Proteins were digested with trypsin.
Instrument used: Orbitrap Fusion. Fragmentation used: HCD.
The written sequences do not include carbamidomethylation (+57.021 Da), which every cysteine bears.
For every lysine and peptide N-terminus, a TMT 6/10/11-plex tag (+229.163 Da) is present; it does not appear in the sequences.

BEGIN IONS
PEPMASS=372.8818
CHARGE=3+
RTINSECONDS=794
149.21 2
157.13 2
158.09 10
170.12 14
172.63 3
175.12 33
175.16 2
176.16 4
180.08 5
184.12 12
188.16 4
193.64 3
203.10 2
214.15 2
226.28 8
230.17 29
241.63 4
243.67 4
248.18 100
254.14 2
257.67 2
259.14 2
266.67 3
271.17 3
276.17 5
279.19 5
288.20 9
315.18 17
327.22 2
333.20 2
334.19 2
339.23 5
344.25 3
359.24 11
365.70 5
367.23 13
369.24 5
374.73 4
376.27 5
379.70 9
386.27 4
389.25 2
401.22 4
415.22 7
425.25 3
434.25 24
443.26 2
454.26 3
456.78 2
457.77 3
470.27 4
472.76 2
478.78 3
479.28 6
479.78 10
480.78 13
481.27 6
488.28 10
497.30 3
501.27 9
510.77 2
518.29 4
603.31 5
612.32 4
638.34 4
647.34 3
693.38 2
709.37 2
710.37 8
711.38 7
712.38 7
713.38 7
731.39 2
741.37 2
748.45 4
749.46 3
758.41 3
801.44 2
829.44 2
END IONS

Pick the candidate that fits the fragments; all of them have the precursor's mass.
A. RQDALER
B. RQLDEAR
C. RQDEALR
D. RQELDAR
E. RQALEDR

Chosen: C (RQDEALR).

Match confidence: near certain
Annotated peaks:
ion	m/z
y1	175.12
y2	288.20
y3	359.24
y4	488.28
y5	603.31
b1	386.27
b1++	193.64
b2++	257.67
b3++	315.18
b4++	379.70
b5	829.44
b5++	415.22
y1-NH3	158.09
y2-NH3	271.17
y4-H2O	470.27
b2-NH3	497.30
b3-NH3	612.32
b4-NH3	741.37
a5	801.44
cleaved tag	230.17